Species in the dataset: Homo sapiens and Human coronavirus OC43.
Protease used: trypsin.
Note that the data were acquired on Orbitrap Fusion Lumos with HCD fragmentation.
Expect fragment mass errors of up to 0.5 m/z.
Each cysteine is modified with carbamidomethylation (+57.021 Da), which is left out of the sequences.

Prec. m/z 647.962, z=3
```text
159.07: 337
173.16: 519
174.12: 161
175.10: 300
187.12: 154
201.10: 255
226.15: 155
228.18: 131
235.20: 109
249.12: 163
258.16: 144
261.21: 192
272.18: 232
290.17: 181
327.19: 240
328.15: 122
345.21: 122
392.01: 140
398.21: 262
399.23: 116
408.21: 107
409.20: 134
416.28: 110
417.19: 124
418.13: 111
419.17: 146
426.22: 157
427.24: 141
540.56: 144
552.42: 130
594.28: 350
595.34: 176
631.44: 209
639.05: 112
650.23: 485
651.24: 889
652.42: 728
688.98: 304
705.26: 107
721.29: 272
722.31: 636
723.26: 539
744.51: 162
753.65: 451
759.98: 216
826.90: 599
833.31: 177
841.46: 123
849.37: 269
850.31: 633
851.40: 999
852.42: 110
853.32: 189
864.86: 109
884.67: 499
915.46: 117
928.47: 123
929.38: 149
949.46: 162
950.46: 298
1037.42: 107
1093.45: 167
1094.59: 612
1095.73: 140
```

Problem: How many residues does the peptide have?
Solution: It has 17 residues.

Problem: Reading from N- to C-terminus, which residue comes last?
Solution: It is lysine (K).

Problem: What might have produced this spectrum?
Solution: {"SSDFEDSAHLMQPVHNK": "high"}

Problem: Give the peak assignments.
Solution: 175.10 is b2, 249.12 is y4^2, 261.21 is y2, 290.17 is b3, 398.21 is y3, 419.17 is b4-18, 552.42 is y9^2, 594.28 is y5, 595.34 is y5 13C, 631.44 is y11^2, 688.98 is y12^2, 705.26 is y6-17, 722.31 is y6, 753.65 is y13^2, 826.90 is y14^2, 841.46 is b15^2, 853.32 is y7, 884.67 is y15^2

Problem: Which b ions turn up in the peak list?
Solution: b2, b3 and b15.

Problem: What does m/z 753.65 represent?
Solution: The peak at m/z 753.65 is the ion y13^2, which here means the last 13 residues (EDSAHLMQPVHNK), charge 2+.

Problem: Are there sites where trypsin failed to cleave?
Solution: Zero.